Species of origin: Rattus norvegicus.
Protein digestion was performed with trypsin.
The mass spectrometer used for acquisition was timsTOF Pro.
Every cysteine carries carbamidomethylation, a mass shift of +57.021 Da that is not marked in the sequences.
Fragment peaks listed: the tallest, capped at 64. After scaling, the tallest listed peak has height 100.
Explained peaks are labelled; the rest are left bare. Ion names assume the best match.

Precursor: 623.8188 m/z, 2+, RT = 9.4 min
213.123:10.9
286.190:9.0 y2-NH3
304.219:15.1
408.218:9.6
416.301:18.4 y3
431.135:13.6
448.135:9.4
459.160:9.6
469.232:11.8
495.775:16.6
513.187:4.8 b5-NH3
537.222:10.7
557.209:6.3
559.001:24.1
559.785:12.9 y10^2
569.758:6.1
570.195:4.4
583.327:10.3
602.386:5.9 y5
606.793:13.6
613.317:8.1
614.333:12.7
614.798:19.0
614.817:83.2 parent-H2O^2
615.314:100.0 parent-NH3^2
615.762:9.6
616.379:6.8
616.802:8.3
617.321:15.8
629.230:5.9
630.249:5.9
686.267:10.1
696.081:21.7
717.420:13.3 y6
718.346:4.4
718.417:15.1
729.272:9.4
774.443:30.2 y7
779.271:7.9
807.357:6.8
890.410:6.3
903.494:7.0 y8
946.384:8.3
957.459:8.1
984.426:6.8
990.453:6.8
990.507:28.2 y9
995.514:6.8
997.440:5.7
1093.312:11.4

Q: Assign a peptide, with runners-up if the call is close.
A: QQSEGDSVIKR
ID confidence: near certain, 99%

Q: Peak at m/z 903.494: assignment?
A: The peak at m/z 903.494 is assigned to y8, which represents the last 8 residues (EGDSVIKR), charge 1+.